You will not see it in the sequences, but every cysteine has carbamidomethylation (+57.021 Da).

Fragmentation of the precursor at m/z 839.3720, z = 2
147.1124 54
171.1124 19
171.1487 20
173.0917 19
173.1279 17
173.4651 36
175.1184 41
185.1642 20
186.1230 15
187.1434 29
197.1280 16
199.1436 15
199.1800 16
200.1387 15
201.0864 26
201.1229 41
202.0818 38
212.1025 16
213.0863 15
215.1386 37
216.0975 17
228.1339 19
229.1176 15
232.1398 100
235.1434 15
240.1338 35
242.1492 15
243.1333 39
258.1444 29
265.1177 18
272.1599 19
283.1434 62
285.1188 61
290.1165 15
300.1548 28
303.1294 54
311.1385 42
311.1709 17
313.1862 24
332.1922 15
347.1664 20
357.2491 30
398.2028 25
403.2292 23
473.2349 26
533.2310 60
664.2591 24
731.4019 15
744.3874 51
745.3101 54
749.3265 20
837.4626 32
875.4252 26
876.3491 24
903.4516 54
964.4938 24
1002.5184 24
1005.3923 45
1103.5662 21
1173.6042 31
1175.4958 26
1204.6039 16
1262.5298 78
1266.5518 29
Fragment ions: y1 = 175.1184, b2 = 202.0818, y2 = 232.1398, internal ISG-H2O = 240.1338, internal ISG = 258.1444, b3-H2O = 285.1188, internal GIE = 300.1548, b3 = 303.1294, y3 = 347.1664, b4-H2O = 398.2028, y5 = 533.2310, y7 = 745.3101, y8 = 876.3491, y9 = 1005.3923, y11 = 1175.4958, y12 = 1262.5298
Match: SNTISGIEMPDGEN[+0.9840]GR
Estimated confidence: 99%
PTMs: deamidation on N14
Calculated mass: 1676.7312 Da
Matched intensity: 37%
Bonds covered: 11 of 15
Neutral mass: 1676.729 Da
Residues the ladder does not order: S1-N2, G6-I7, P10-D11, G12-E13

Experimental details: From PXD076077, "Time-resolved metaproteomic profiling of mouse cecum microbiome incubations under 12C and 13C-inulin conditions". Proteolysis was carried out with trypsin. Fragmentation: HCD; instrument: Orbitrap Fusion.